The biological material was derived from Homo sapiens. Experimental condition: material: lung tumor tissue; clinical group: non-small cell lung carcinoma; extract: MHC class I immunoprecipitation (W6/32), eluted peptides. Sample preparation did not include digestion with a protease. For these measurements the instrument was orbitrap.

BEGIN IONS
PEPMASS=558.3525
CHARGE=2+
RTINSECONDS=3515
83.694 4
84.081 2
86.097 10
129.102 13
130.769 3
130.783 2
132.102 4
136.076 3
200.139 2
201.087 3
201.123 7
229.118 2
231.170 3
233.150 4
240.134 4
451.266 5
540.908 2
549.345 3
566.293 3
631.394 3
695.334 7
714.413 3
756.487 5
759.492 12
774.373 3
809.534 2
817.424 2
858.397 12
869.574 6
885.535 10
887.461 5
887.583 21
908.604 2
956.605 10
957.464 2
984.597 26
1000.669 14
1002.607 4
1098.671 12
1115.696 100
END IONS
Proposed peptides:
#1 DLKKRIMVL 0.99
Modified residues: none
Elemental formula: C50H94N14O12S
Calculated mass: 1114.6896 Da
Error: +0.7 ppm
Explained intensity: 67%
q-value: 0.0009
Source protein: Syntaxin-binding protein 4 (STXBP4, Q6ZWJ1)
Protein positions: 401-409
Species: Homo sapiens
Neutral mass: 1114.690 Da
Residues the ladder does not order: R5-M7
Fragment ions:
imm K-NH3: 84.08
imm L/I: 86.10
y1: 132.10
a2: 201.12
b2: 229.12
y2: 231.17
p-H2O^2+: 549.35
y5: 631.39
y6: 759.49
b7: 885.54
y7: 887.58
a8: 956.61
b8: 984.60
y8: 1000.67
p: 1115.70
Another precursor seems to contribute: GTVYEDLRY [z=2] - y3 451.27, y4 566.29, y5 695.33, y6 858.40, y7 957.46